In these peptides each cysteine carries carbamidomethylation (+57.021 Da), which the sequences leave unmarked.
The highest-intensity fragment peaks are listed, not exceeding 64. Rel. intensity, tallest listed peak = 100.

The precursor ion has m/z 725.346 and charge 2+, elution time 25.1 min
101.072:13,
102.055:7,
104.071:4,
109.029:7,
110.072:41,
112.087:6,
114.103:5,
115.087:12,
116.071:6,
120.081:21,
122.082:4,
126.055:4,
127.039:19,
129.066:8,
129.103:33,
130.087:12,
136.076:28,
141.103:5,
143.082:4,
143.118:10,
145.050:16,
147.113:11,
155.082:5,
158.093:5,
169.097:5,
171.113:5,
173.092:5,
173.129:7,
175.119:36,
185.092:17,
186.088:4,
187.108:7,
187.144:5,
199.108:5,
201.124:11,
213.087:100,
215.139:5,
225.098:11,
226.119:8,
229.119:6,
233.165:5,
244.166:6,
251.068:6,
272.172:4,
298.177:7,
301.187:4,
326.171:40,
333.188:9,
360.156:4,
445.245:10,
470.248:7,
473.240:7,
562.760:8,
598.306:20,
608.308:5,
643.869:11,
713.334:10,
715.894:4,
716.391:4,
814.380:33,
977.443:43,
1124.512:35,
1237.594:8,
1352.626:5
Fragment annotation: {"y1 +R": 175.119, "y3 +GT": 333.188, "y4 +H": 470.248, "y5 +Q": 598.306, "y6 +D": 713.334, "y7 +T": 814.380, "y8 +Y": 977.443, "y9 +F": 1124.512, "y9^2+": 562.760, "y10 +I": 1237.594, "y11 +D": 1352.626, "b2 +PD": 213.087, "b3 +I": 326.171, "b4 +F": 473.240, "y1-NH3": 158.093, "a2": 185.092, "a3": 298.177, "a4": 445.245, "DI-CO internal": 201.124, "DI internal": 229.119, "immonium Q": 101.072, "immonium H": 110.072, "immonium R-NH3": 112.087, "immonium F": 120.081, "immonium Y": 136.076}
Proposed peptide: PDIFYTDQHGTR 99%
Modified residues: none
Calculated monoisotopic mass: 1448.6684 Da
Intensity explained: 64%
Cleavages seen: 10 of 11
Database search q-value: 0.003
Cleavage: one end was not made by the enzyme

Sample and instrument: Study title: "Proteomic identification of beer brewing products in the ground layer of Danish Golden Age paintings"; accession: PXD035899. Sample details: material: painting ground layer (canvas). The digest was prepared with trypsin. The mass spectrometer used was Q Exactive HF, with HCD as the fragmentation method.